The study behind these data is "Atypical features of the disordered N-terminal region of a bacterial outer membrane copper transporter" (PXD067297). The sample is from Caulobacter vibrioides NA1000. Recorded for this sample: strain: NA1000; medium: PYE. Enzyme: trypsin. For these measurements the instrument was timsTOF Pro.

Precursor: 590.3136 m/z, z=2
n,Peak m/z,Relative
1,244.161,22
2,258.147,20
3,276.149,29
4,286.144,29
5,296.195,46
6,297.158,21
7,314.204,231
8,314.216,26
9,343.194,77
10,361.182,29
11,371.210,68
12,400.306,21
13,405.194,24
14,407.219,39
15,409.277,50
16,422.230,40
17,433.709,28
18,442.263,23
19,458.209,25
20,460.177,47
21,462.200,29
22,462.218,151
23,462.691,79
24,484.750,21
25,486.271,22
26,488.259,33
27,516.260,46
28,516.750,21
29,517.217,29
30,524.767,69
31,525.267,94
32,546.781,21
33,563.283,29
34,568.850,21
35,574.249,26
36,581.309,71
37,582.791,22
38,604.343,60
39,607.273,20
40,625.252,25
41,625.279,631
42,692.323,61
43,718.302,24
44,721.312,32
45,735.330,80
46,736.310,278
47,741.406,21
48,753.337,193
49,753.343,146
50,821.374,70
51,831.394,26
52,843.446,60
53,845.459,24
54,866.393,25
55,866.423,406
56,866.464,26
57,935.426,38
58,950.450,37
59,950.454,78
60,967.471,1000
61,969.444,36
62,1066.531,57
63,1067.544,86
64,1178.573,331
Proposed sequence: LVTLQYGEEK
Confidence: 99%
Other possibilities: none
PTMs: none; Mass error: -4.8 ppm; Matched intensity: 64%; Bonds covered: 8 of 9; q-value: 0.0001; Taxon: Caulobacter vibrioides; Neutral mass: 1178.613 Da; Order not fixed by the main ion series: E9-K10
Ions assigned: {"y8": 967.471, "y5": 625.279, "y7": 866.423, "y6-NH3": 736.310, "b3": 314.204, "y4": 462.218, "y6": 753.343, "y9-NH3²⁺": 525.267, "y6-H2O": 735.330, "TLQ internal": 343.194, "precursor-H2O²⁺": 581.309, "y9-H2O²⁺": 524.767, "y9": 1066.531, "b4-H2O": 409.277, "b3-H2O": 296.195, "y8-NH3": 950.450, "y2": 276.149, "y7²⁺": 433.709, "y3": 405.194, "VTLQ internal": 442.263, "y2-H2O": 258.147, "y5-H2O": 607.273}